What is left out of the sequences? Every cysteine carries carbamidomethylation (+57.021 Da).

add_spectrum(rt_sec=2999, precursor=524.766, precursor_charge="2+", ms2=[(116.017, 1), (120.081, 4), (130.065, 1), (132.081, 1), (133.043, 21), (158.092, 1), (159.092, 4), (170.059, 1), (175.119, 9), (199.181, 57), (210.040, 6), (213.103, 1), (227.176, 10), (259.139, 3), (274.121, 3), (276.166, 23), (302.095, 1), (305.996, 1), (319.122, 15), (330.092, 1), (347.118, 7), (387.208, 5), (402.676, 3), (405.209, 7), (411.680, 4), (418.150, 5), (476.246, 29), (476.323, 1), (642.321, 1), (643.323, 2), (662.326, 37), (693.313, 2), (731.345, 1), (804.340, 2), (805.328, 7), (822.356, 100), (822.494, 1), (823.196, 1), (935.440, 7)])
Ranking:
- LICWAETR (0.99)
PTMs: only the fixed ones | Explained intensity: 91% | Backbone bonds with an ion: 7 of 7 | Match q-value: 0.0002 | Organism: Clostridioides difficile | Order not fixed by the main ion series: none
Peak identities: 133.043 C(cam) immonium; 158.092 y1-NH3; 159.092 W immonium; 175.119 y1; 199.181 a2; 227.176 b2; 259.139 y2-NH3; 274.121 internal IC; 276.166 y2; 319.122 internal CW-CO; 347.118 internal CW; 387.208 b3; 402.676 y6-H2O++; 405.209 y3; 411.680 y6++; 476.246 y4; 662.326 y5; 804.340 y6-H2O; 805.328 y6-NH3; 822.356 y6; 935.440 y7

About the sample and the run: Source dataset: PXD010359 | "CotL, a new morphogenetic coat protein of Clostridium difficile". Origin (species): Clostridioides difficile 630. Conditions of this sample: strain: 630; material: spores; extract: total spore proteins, urea 8 M. Protease for the digest: trypsin. Tandem mass spectra were obtained on Q Exactive HF by means of HCD fragmentation.